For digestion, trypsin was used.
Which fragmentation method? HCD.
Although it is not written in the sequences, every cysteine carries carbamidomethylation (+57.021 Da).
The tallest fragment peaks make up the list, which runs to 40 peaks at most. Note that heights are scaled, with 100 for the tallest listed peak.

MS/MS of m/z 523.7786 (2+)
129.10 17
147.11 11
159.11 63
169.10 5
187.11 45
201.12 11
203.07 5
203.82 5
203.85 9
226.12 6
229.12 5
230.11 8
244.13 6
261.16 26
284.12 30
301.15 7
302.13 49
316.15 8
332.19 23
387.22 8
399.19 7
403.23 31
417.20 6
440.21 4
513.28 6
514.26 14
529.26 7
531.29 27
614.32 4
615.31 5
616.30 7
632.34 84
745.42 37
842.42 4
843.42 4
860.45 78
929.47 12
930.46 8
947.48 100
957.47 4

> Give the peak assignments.
129.10: y1-H2O
147.11: y1
159.11: a2
169.10: b2-H2O
187.11: b2
201.12: int(DL-CO)
203.07: int(SD)
229.12: int(DL)
230.11: int(TQ)
244.13: y2-NH3
261.16: y2
284.12: b3-H2O
301.15: int(TQA)
302.13: b3
316.15: int(SDL)
332.19: y3
403.23: y4
417.20: int(SDLT)
514.26: y5-NH3
531.29: y5
615.31: y6-NH3
632.34: y6
745.42: y7
843.42: y8-NH3
860.45: y8
929.47: y9-H2O
930.46: y9-NH3
947.48: y9

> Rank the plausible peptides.
VSDLTQAANK [near certain]

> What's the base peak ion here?
That peak, m/z 947.48, is y9: the last 9 residues (SDLTQAANK), charge 1+.

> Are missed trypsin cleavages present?
No site was missed.

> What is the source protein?
Desmin (DES, P17661), residues 300 to 309.

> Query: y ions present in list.
y1, y2, y3, y4, y5, y6, y7, y8 and y9.